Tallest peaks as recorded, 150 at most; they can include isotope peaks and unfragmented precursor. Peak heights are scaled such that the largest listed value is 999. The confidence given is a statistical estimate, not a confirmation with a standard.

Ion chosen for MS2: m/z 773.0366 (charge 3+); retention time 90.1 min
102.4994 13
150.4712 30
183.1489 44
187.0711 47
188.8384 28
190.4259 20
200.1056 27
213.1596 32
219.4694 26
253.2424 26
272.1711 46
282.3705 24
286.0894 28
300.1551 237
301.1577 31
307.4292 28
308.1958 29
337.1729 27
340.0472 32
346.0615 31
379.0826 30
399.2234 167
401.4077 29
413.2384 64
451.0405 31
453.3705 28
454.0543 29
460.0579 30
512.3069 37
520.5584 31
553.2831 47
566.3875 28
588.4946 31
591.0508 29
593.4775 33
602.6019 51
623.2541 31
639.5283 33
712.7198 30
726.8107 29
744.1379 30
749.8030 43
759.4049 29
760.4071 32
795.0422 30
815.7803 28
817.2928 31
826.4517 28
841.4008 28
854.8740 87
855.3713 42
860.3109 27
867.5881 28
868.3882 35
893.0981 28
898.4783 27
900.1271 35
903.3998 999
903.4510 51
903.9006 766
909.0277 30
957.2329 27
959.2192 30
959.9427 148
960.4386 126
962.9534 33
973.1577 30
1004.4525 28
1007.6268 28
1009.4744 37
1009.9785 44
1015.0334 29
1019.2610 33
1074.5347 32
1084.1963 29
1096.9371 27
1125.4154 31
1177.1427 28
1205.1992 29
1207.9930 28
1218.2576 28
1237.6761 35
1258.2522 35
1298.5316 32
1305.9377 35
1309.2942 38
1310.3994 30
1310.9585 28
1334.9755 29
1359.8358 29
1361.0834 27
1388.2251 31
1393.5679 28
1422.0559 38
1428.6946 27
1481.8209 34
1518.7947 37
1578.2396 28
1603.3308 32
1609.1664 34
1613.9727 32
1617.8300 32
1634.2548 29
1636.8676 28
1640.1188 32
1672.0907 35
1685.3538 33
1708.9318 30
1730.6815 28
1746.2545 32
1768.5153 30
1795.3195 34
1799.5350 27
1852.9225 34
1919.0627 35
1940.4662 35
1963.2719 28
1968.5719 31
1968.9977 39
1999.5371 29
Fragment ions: [(272.1711, "y2"), (553.2831, "y5"), (868.3882, "y8"), (1298.5316, "y12"), (749.8030, "y14++"), (854.8740, "y16++"), (903.3998, "y17++"), (959.9427, "y18++"), (1009.4744, "y19++"), (187.0711, "b2"), (300.1551, "b3"), (399.2234, "b4"), (512.3069, "b5"), (213.1596, "int(LV)"), (308.1958, "int(LPP)"), (301.1577, "b3 isotope"), (855.3713, "y16++ isotope"), (903.9006, "y17++ isotope"), (960.4386, "y18++ isotope"), (1009.9785, "y19++ isotope")]
Peptide matches:
1. GELVLPPIAEADDEAEDSGHPR (prob. 90%)
Mods: none
Elemental formula: C98H153N27O38
Precursor error: +0.4 ppm
Explained intensity: 50%
Bond coverage: 10 of 21
Organism: Chlamydomonas reinhardtii
Neutral mass: 2316.088 Da
Residues the ladder does not order: G1-E2, P7-I8, A9-E10, A11-E14, A15-D17, S18-H20, P21-R22

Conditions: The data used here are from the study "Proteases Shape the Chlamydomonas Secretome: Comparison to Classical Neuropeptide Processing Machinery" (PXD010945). Sample species: Chlamydomonas reinhardtii. Experimental condition: material: soluble secretome of mating gametes; extract: SDS-PAGE gel slice, tryptic digest. Digestion was done with trypsin. Source instrument: Orbitrap Fusion.